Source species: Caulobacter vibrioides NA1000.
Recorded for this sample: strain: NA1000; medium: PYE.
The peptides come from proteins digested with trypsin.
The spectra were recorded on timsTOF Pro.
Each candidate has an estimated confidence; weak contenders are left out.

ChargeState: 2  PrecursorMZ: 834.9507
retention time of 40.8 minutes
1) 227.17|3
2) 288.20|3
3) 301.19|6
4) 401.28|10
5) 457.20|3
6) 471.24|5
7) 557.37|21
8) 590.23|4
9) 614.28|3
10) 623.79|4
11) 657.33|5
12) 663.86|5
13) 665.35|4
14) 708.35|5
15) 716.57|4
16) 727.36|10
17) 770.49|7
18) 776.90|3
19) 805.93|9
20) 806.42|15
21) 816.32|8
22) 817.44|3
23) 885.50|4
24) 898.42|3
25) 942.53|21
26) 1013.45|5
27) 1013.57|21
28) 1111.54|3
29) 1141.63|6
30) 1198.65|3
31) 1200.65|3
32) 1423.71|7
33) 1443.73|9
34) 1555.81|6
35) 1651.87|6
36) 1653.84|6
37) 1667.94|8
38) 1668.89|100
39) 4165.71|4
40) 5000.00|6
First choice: LLDQ(+0.98)GQAGDNVGVLLR
Confidence: tentative, 60%
Close rivals: LLDQGQAGDNVGVLLR at M+1 (doubtful, 25%)
Explained peaks for the first candidate: [(288.20, "y2+"), (401.28, "y3+"), (557.37, "y5+"), (770.49, "y7+"), (885.50, "y8+"), (942.53, "y9+"), (1013.57, "y10+"), (1141.63, "y11+"), (1198.65, "y12+"), (1555.81, "y15+"), (227.17, "b2+"), (471.24, "b4+"), (727.36, "b7+"), (1013.45, "b10+"), (1668.89, "precursor+")]